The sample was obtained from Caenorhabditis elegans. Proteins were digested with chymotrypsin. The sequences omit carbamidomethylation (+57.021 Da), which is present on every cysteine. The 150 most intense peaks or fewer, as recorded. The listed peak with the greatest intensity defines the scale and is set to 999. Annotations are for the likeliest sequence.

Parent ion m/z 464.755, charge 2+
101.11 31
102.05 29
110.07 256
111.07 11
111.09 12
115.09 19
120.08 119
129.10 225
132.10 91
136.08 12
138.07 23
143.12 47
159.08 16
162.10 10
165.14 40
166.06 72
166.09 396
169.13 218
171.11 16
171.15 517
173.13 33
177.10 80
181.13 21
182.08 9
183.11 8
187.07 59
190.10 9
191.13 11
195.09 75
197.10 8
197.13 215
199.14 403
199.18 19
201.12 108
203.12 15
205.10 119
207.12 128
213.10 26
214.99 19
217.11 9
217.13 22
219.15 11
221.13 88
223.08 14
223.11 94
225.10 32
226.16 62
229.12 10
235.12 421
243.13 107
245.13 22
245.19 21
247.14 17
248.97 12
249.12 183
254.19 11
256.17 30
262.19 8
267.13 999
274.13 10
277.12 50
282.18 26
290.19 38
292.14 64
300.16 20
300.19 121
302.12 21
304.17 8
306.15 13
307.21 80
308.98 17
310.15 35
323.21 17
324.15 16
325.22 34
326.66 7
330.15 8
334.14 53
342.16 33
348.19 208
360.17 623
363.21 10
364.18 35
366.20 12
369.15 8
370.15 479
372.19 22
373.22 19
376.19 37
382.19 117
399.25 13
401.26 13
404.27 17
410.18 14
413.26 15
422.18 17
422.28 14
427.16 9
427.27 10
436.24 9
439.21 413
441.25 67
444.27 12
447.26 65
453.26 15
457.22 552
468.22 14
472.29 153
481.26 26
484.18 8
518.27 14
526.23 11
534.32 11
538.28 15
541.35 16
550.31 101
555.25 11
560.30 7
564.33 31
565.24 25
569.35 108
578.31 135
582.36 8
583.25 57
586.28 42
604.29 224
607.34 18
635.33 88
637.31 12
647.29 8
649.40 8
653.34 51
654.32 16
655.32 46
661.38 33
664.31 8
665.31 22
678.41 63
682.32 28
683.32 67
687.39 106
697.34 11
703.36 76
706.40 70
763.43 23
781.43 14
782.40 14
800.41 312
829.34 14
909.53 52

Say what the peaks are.
166.09,y(1) +F
223.11,y(2) +G
360.17,y(3) +H
457.22,y(4) +P
604.29,y(5) +F
703.36,y(6) +V
800.41,y(7) +P
226.16,b(2) +KP
325.22,b(3) +V
472.29,b(4) +F
569.35,b(5) +P
706.40,b(6) +H
763.43,b(7) +G
205.10,y(2)-18
342.16,y(3)-18
439.21,y(4)-18
307.21,b(3)-18
101.11,a(1)
541.35,a(5)
678.41,a(6)
292.14,int(PHG)
382.19,int(FPH)
441.25,int(PVFP)
481.26,int(VFPH)
578.31,int(PVFPH)
635.33,int(PVFPHG)
110.07,immonium H
120.08,immonium F
111.07,immonium H M+1

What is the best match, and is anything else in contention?
KPVFPHGF
Match confidence: confident, 99%
Lower-ranked matches: none

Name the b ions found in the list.
b2, b3, b4, b5, b6 and b7.

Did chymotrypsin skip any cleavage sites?
There are none.

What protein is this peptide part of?
Alanine--glyoxylate aminotransferase 2, mitochondrial (CELE_T09B4.8, O02158), residues 151 to 158.